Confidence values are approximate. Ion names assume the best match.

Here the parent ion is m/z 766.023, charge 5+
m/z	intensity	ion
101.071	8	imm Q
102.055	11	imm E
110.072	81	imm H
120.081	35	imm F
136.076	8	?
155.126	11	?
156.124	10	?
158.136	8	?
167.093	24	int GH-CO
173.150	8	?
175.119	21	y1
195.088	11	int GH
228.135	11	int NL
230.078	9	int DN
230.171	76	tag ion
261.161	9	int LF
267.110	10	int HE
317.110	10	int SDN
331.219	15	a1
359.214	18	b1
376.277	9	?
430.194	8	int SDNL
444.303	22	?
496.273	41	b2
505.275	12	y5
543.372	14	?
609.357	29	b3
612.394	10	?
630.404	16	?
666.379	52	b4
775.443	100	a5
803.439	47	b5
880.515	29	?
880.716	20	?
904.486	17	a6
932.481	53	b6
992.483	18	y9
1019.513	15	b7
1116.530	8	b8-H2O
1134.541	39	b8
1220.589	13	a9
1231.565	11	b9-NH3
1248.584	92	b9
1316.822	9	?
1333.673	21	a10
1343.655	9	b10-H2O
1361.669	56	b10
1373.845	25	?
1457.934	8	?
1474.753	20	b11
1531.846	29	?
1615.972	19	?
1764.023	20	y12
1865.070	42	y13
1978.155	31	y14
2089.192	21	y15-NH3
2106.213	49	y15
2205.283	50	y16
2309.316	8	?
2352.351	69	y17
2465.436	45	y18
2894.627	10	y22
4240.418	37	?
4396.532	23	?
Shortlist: {"[+229.1629]-EHLGHESDNLLFVQITGK[+229.1629]K[+229.1629]PNFEVGSSR": "99%"}
Source protein: Anamorsin (CIAPIN1, Q6FI81); Organism: Homo sapiens

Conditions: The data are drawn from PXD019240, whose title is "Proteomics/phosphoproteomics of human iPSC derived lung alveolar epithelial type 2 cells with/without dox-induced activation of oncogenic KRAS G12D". Sample organism: Homo sapiens. Sample conditions: strain: iPSC line with NKX2-1 GFP and SFTPC tdTomato reporters; material: iPSC-derived alveolar epithelial type 2 cells; genotype: doxycycline-inducible KRAS G12D in AAVS1; extract: whole proteome; tmt mix: doxycycline vs vehicle. Proteolysis was carried out with trypsin. Mass spectrometer: Q Exactive HF-X. These are deconvoluted peaks, so an ion of higher charge, the precursor included, can appear at its 1+ m/z.